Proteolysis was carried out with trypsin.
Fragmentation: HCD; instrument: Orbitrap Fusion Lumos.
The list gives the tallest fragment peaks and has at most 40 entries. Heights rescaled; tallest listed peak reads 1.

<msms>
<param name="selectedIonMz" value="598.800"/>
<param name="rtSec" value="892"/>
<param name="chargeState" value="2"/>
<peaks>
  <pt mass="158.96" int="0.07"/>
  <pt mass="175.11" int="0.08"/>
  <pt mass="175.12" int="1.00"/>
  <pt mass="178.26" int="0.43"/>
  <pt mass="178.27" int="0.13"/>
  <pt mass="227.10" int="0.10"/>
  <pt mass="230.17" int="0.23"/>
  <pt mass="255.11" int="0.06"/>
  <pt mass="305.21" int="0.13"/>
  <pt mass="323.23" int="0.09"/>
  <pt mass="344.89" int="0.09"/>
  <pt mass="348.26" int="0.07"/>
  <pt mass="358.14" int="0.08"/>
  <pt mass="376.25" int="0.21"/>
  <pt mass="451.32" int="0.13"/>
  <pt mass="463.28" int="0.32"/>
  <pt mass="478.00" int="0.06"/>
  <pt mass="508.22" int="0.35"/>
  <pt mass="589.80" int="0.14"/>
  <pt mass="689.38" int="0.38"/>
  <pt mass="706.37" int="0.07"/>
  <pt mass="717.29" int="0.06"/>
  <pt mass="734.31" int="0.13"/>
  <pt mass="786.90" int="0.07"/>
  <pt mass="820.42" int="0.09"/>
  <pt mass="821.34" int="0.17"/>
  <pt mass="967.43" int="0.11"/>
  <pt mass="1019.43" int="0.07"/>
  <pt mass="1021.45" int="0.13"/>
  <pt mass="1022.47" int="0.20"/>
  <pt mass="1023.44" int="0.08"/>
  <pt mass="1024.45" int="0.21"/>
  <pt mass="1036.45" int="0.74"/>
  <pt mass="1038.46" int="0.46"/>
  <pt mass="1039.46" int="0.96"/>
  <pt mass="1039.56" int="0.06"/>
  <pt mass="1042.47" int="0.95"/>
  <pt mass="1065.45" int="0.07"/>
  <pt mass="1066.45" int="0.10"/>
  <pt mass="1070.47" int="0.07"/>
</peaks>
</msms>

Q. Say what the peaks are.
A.
| m/z | ion |
|---|---|
| 175.12 | y1 +R |
| 508.22 | y4 +MSD |
| 734.31 | y6 +PE |
| 821.34 | y7 +S |
| 376.25 | b1 +(tmtpro)-A |
| 463.28 | b2 +S |
| 689.38 | b4 +PE |
| 820.42 | b5 +M |
| 1022.47 | b7 +SD |
| 717.29 | y6-NH3 |
| 348.26 | a1 |
| 589.80 | p-H2O(2+) |
| 358.14 | internal PEM |
| 305.21 | tag ion |

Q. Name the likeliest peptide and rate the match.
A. (tmtpro)-ASPEMSDR
Probability: 99%
Other candidates: none in contention

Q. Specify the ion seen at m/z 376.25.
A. Peak m/z 376.25 -> b1: the first residue (A), charge 1+.

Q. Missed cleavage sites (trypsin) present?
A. None present.